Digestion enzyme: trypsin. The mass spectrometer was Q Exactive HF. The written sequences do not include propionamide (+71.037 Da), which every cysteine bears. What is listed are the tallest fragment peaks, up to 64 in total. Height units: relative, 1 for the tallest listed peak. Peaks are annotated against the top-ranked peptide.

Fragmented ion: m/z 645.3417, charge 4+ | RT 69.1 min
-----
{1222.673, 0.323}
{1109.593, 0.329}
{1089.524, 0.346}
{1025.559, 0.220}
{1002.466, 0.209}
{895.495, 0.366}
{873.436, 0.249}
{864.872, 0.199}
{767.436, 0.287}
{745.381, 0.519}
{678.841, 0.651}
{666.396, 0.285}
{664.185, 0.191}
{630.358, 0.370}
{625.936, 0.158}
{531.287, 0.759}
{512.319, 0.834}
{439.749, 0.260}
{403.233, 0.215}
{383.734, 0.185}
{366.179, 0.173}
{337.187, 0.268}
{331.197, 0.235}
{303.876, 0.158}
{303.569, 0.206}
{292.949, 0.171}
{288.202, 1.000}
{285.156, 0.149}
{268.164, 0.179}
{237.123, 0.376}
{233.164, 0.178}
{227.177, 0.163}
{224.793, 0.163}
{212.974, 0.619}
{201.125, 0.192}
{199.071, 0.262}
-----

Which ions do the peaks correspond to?
268.164 = b3-NH3+ | 288.202 = y2+ | 403.233 = y3+ | 512.319 = b5+ | 531.287 = y4+ | 630.358 = y5+ | 666.396 = b7+ | 678.841 = y12++ | 745.381 = y6+ | 767.436 = b8+ | 873.436 = y7+ | 895.495 = b9+ | 1002.466 = y8+ | 1089.524 = y9+ | 1109.593 = b11+ | 1222.673 = b12+

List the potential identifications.
KGVNLPGTQVDLPGLSEQDVQDLR
Posterior probability: 99%